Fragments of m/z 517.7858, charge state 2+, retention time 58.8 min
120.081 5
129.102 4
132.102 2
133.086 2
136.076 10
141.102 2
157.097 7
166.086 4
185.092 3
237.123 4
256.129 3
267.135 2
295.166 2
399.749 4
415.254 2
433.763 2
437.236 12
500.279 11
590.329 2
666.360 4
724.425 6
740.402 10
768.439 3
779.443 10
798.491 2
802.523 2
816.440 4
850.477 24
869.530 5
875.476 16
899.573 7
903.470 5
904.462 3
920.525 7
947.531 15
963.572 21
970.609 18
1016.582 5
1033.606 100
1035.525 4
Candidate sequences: {"SPAIRTNYI": "high, 99%"}
PTMs: none
Monoisotopic mass: 1033.5556 Da
Error: +1.4 ppm
Explained intensity: 31%
Bonds covered: 6 of 8
Neutral mass: 1033.557 Da
Peak annotations:
132.10,y1
136.08,Y immonium
157.10,a2
185.09,b2
256.13,b3
295.17,y2
666.36,y5
740.40,b7
779.44,y6
850.48,y7
875.48,a8
903.47,b8
947.53,y8

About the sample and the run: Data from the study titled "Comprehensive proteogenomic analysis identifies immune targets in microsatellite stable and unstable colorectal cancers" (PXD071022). Material from Homo sapiens was analysed. Conditions of this sample: material: primary tumor tissue (colon); clinical group: colorectal adenocarcinoma; extract: HLA class I peptides (W6/32 immunoprecipitation). Which protease was used? None; the peptides were measured undigested. Run on Orbitrap Ascend.